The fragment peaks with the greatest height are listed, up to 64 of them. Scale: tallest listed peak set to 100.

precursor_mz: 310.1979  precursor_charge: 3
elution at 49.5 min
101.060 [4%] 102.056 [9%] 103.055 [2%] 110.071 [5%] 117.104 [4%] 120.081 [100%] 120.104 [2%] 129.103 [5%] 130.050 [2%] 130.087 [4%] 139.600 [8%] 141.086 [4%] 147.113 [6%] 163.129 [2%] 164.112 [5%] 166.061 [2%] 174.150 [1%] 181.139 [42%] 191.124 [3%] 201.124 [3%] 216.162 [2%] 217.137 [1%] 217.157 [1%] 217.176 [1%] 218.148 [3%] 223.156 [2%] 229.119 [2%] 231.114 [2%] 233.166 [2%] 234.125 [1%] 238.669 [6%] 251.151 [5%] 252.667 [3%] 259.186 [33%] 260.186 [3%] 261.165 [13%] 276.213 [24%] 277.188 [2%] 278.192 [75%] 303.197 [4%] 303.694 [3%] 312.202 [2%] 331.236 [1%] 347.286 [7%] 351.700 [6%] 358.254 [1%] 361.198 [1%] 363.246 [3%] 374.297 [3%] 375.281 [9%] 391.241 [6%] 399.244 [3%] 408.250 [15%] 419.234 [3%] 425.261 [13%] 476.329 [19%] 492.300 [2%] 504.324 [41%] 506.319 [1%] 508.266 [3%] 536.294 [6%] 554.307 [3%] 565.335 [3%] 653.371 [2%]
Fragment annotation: {"181.139": "y1 +R(+6)", "278.192": "y2 +P", "139.600": "y2++", "425.261": "y3 +F", "554.307": "y4 +E", "653.371": "y5 +V", "408.250": "y6++ +R(+6)", "276.213": "b2 +LR(+6)", "375.281": "b3 +V", "504.324": "b4 +E", "252.667": "b4++", "163.129": "y1-H2O", "164.112": "y1-NH3", "261.165": "y2-NH3", "536.294": "y4-H2O", "399.244": "y6-H2O++", "259.186": "b2-NH3", "358.254": "b3-NH3", "347.286": "a3", "476.329": "a4", "201.124": "int. VE-CO", "229.119": "int. VE", "391.241": "int. R(+6)VE", "102.056": "imm E", "120.081": "imm F"}
Shortlist:
#1 LR(+6)VEFPR(+6) (0.99)
Molecular formula: C30[13C]12H69N13O10
Calculated mass: 927.5693 Da
Matched intensity: 80%
Bonds covered: 6 of 6
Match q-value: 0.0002
Residues whose order the peaks leave open: none

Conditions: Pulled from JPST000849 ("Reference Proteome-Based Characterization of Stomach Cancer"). Source species: Homo sapiens. Sample conditions: strain: SNU-1; material: cells; health: stomach cancer; fraction: fraction 7. Digested with trypsin. Acquired on Q Exactive with HCD.